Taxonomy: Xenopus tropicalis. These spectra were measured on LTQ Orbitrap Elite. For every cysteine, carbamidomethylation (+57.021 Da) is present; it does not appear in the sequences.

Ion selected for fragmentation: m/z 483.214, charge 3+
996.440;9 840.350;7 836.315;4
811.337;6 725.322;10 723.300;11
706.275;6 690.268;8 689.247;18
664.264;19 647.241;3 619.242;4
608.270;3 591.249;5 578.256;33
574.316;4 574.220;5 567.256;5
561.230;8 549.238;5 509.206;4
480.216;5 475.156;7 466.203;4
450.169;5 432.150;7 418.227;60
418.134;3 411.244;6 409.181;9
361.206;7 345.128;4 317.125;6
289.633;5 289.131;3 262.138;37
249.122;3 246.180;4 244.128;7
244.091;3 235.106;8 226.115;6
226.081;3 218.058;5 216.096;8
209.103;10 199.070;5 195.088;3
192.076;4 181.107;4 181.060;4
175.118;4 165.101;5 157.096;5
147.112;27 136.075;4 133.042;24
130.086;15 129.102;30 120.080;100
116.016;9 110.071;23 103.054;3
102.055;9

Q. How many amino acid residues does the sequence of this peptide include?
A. It has 13 residues.

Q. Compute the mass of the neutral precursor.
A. 1446.620 Da, i.e. (m/z − 1.00728) × 3.

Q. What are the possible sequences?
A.
  NEAHGVDFCGVDK 0.99

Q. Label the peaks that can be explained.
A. [(102.055, "immonium E"), (110.071, "immonium H"), (120.080, "immonium F"), (129.102, "y1-H2O"), (130.086, "y1-NH3"), (133.042, "immonium C(cam)"), (147.112, "y1"), (157.096, "int GV"), (181.107, "y3^2+"), (195.088, "int HG"), (209.103, "int AH"), (216.096, "a2"), (218.058, "int CG"), (226.081, "b2-H2O"), (244.091, "b2"), (244.128, "y2-H2O"), (262.138, "y2"), (289.633, "y5^2+"), (317.125, "int CGV"), (361.206, "y3"), (409.181, "int HGVD"), (418.227, "y4"), (432.150, "int CGVD"), (509.206, "b5"), (561.230, "y5-NH3"), (567.256, "y10^2+"), (578.256, "y5"), (591.249, "b6-NH3"), (608.270, "b6"), (706.275, "b7-NH3"), (723.300, "b7"), (725.322, "y6"), (840.350, "y7"), (996.440, "y9")]

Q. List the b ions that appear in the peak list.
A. b2, b5, b6 and b7.

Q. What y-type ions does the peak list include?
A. y1, y2, y3, y4, y5, y6, y7, y9 and y10.

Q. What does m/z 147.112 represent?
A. Ion y1 is the peak at m/z 147.112: the last residue (K), charge 1+.

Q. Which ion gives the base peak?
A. That's immonium F at m/z 120.080, in other words the immonium ion of phenylalanine.